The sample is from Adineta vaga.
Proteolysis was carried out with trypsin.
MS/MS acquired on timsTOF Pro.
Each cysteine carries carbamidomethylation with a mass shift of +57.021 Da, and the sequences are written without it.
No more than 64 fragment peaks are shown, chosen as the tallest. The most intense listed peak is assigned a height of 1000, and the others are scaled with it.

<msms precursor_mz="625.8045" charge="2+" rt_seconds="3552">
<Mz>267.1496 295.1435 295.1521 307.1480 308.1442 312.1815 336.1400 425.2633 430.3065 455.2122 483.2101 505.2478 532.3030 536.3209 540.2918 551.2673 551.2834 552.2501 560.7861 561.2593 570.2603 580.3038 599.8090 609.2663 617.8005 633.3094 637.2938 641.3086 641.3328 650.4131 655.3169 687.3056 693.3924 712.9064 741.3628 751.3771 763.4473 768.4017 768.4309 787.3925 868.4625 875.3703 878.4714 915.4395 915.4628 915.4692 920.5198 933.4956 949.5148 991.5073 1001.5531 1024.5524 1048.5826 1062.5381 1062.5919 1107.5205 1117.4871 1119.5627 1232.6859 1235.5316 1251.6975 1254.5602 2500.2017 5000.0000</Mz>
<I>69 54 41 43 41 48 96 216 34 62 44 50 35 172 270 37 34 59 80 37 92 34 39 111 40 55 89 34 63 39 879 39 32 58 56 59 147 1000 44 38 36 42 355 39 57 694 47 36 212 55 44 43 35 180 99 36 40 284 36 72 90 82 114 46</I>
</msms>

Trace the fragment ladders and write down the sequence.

Precursor: m/z 625.8045; charge: 2+; neutral mass: 1249.594 Da.

y ions in order from the C-terminus, measured from water plus a proton (19.018):
y2 312.1815: +293.1637 = possibly H + R (order not shown)
y3 425.2633: +113.0818 = L/I
y4 540.2918: +115.0285 = D
y5 655.3169: +115.0251 = D
y6 768.4017: +113.0848 = L/I
y7 915.4692: +147.0675 = F
y8 1062.5381: +147.0689 = F
y9 1119.5627: +57.0246 = G
Step from the final y ion to the whole peptide (MH+): 131.04 = M

b series read N-terminus first; origin at a proton (1.007):
b(n) 336.1400: +335.1327 = an unassigned stretch
b(n) 483.2101: +147.0701 = F

From these steps alone: MGFFLDDL[gap 293.1637]. I and L are not distinguished.

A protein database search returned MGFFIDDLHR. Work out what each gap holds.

Gap 293.1637 -> HR (293.160)
Total: 1249.591 Da calculated, 1249.594 Da from the precursor.

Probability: 99%
Ion assignments: 768.4017 y6, 655.3169 y5, 915.4692 y7, 1119.5627 y9, 540.2918 y4, 425.2633 y3, 1062.5381 y8, 336.1400 b3, 267.1496 internal FF-CO, 455.2122 a4, 751.3771 y6-NH3, 295.1435 internal FF, 312.1815 y2, 483.2101 b4, 308.1442 a3, 295.1521 y2-NH3, 551.2834 y9-H2O(2+)
Further peaks fit a co-eluting peptide: GELADNITFIR (2+), giving 536.3209 y4, 763.4473 y6, 878.4714 y7, 949.5148 y8, 1062.5919 y9